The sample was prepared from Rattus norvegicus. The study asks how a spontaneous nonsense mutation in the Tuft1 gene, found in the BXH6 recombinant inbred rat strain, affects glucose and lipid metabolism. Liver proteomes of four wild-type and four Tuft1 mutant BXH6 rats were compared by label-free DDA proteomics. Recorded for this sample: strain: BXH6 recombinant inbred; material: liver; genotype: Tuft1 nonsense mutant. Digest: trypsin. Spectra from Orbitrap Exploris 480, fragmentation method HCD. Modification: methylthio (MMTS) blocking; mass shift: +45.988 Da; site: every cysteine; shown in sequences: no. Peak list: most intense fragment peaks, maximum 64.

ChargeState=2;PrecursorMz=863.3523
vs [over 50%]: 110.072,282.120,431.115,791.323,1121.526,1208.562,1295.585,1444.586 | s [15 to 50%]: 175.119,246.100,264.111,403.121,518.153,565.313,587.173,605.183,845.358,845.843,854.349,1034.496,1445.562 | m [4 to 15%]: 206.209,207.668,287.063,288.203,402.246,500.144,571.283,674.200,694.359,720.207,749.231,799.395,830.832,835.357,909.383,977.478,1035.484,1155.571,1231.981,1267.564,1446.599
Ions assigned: [(175.119, "y1 +R"), (288.203, "y2 +L"), (402.246, "y3 +N"), (565.313, "y4 +Y"), (694.359, "y5 +E"), (977.478, "y8 +DPA"), (1034.496, "y9 +G"), (1121.526, "y10 +S"), (1208.562, "y11 +S"), (1295.585, "y12 +S"), (1444.586, "y13 +C"), (791.323, "y14²⁺ +H"), (282.120, "b3 +GSH"), (431.115, "b4 +C"), (518.153, "b5 +S"), (605.183, "b6 +S"), (749.231, "b8 +SG"), (264.111, "b3-H2O"), (500.144, "b5-H2O"), (587.173, "b6-H2O"), (674.200, "b7-H2O"), (403.121, "a4"), (854.349, "parent-H2O²⁺"), (287.063, "internal HC"), (110.072, "imm. H")]
Putative peptide: GSHCSSSGDPAEYNLR
Probability: 0.98
Calculated mass: 1724.6883 Da
Error: +1.0 ppm
Explained intensity: 77%
Bonds covered: 12 of 15
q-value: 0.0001
Source protein: Prelamin-A/C (Lmna, P48679)
Location: 569-584
Species: Rattus norvegicus
Order not shown by the fragments: G1-S2, D9-A11